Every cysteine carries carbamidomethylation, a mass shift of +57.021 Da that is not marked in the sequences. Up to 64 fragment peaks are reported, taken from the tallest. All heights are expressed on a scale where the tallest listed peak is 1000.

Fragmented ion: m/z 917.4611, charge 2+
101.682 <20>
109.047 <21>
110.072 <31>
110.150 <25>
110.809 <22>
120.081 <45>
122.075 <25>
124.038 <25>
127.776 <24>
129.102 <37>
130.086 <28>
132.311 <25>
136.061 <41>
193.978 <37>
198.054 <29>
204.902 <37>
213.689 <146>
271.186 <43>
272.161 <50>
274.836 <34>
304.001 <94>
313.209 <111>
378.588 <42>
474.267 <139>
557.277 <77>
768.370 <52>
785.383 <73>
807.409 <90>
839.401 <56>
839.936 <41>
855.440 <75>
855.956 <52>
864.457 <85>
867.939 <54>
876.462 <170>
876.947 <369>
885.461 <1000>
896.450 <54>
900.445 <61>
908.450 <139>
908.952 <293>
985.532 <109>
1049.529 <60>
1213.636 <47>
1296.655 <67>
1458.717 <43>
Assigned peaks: 474.267 y4, 1049.529 y9, 839.401 y14²⁺, 313.209 b2 +RR, 557.277 b4 +ED, 785.383 b6 +ID, 985.532 y9-CH4SO, 1213.636 y11-CH4SO, 807.409 y14-CH4SO²⁺, 768.370 b6-NH3, 1296.655 b11-CH4SO, 885.461 p-CH4SO²⁺, 908.450 p-H2O²⁺, 908.952 p-NH3²⁺
Shortlist:
* RREDIDISM[Oxidation]LDELGR - good, 90%
PTMs: oxidation on M9; Elemental formula: C74H128N24O28S; Monoisotopic mass: 1832.9051 Da; Precursor mass error: +1.4 ppm; Matched intensity: 55%; Bonds covered: 5 of 14; Source protein: HrgA protein (hrgA, A0AAI8MQ74); Protein's organism: Helicobacter cinaedi; Neutral mass: 1832.908 Da; Order not fixed by the main ion series: E3-D4, I5-D6, I7-D11, E12-R15

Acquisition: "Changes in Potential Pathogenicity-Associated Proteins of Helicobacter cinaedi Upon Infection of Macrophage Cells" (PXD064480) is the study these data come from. Source species: Helicobacter cinaedi CCUG 18818 = ATCC BAA-847. Proteome of Helicobacter cinaedi strain BAA-847 was profiled under standard culture conditions and after 24 h infection of M1-type macrophages derived from donor blood, to find proteins linked to pathogenicity and foam cell formation. Recorded for this sample: strain: ATCC BAA-847. enzyme=trypsin. The peptides were measured on Q Exactive HF.